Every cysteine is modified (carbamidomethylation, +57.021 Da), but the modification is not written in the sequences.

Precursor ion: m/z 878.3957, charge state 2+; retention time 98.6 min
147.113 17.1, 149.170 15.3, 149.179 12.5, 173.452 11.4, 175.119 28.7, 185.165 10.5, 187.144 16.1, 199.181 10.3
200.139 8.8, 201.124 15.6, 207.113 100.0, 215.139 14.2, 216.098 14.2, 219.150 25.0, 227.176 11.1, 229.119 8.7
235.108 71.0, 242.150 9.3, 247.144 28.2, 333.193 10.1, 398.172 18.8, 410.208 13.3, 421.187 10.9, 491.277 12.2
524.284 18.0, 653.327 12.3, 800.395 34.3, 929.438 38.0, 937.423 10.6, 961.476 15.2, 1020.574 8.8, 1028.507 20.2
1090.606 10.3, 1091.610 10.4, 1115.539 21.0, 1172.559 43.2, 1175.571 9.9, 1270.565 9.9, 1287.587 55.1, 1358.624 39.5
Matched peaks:
y1	175.119
y4	524.284
y5	653.327
y6	800.395
y7	929.438
y8	1028.507
y9	1115.539
y10	1172.559
y11	1287.587
y12	1358.624
b2	235.108
b3	398.172
y11-NH3	1270.565
a2	207.113
internal VE-CO	201.124
internal VE	229.119
Possible peptides:
1. SFYAN(+0.98)GSVEFETTFR: almost certain, 99%
Mods: deamidation on N5
Chemical formula: C80H110N18O27
Calculated monoisotopic mass: 1754.7788 Da
Bonds covered: 11 of 14
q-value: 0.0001
Source protein: MORN repeat protein (HMPREF0397_1518, D5RE83)
Protein positions: 101-115
Precursor neutral mass: 1754.777 Da
Stretches of unproven order: S1-F2, T12-F14

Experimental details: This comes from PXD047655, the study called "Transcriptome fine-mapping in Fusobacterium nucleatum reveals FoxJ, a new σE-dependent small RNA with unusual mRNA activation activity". The sample under study is from Fusobacterium nucleatum subsp. nucleatum ATCC 23726. The sample: strain: ATCC 23726; material: cells; genome: NZ_CP028109.1. Enzyme: trypsin. Spectra were recorded on Orbitrap Fusion using HCD fragmentation.